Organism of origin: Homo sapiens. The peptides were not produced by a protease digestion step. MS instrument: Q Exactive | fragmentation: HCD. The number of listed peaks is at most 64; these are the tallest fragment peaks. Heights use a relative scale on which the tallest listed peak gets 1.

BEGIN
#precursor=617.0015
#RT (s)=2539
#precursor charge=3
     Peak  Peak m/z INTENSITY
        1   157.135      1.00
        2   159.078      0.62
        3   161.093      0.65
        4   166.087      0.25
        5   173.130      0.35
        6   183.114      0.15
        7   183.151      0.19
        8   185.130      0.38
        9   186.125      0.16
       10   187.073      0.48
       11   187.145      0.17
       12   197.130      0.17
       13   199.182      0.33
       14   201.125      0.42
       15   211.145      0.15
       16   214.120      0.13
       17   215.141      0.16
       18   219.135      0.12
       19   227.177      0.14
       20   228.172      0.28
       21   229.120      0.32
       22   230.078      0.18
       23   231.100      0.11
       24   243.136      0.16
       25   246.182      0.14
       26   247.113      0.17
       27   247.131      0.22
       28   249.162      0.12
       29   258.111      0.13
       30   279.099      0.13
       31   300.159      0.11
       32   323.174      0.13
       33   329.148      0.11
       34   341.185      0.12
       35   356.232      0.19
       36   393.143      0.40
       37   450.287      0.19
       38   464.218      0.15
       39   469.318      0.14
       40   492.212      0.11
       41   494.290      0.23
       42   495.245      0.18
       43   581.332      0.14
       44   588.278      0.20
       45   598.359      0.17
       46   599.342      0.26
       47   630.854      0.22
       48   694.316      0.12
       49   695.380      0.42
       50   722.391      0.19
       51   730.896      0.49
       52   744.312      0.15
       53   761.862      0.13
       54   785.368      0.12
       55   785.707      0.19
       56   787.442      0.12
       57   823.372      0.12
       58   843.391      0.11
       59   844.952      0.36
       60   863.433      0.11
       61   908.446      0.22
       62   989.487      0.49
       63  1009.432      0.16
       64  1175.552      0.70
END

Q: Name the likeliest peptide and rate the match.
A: VKQIESKTAFQEALDAA
Est. probability: 0.99

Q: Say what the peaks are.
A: y2 (161.093); b2 (228.172); b3 (356.232); b4 (469.318); b5 (598.359); b11^2 (630.854); b12^2 (695.380); b13^2 (730.896); b14^2 (787.442); b15^2 (844.952); y3-H2O (258.111); b2-NH3 (211.145); b5-NH3 (581.332); ALD internal (300.159); QEA internal (329.148)

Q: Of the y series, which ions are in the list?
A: y2.

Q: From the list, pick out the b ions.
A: b2, b3, b4, b5, b11, b12, b13, b14 and b15.

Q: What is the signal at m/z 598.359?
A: The peak at m/z 598.359 is assigned to b5, which represents the first 5 residues (VKQIE), charge 1+.

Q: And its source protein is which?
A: Thioredoxin (TXN, P10599), residues 2 to 18.